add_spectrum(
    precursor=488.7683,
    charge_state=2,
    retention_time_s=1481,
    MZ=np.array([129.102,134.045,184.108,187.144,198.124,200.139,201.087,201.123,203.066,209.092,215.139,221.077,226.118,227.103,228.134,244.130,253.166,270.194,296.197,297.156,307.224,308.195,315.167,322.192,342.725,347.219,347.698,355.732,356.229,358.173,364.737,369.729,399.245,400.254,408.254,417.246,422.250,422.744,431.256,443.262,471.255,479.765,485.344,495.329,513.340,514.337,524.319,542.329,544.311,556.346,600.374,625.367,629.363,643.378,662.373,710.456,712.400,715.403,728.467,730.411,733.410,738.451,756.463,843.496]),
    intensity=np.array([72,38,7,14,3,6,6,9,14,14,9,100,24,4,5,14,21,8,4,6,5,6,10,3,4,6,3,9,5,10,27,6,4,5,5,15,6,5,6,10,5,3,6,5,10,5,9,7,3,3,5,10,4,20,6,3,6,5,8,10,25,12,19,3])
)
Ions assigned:
  134.05 y1
  221.08 y2
  662.37 y6
  733.41 y7
  431.26 y8^2+
  244.13 b2
  315.17 b3
  443.26 b4
  542.33 b5
  643.38 b6
  322.19 b6^2+
  756.46 b7
  843.50 b8
  422.25 b8^2+
  203.07 y2-H2O
  715.40 y7-H2O
  422.74 y8-NH3^2+
  226.12 b2-H2O
  227.10 b2-NH3
  297.16 b3-H2O
  524.32 b5-H2O
  625.37 b6-H2O
  738.45 b7-H2O
  369.73 b7-H2O^2+
  514.34 a5
  728.47 a7
  479.77 precursor-H2O^2+
  187.14 TI-CO internal
  200.14 KA internal
  201.12 VT internal
  215.14 TI internal
  400.25 AKVT internal
Candidates: {"DKAKVTISD": "near certain"}
Mods: none; Formula: C41H73N11O16; Precursor error: -1.7 ppm; Share of listed intensity explained: 58%; Bond coverage: 8 of 8; Measured neutral mass: 975.522 Da; Residues whose order the peaks leave open: none

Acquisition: The digestion used Asp-N. Spectra were acquired by HCD fragmentation; the instrument was Orbitrap Exploris 480.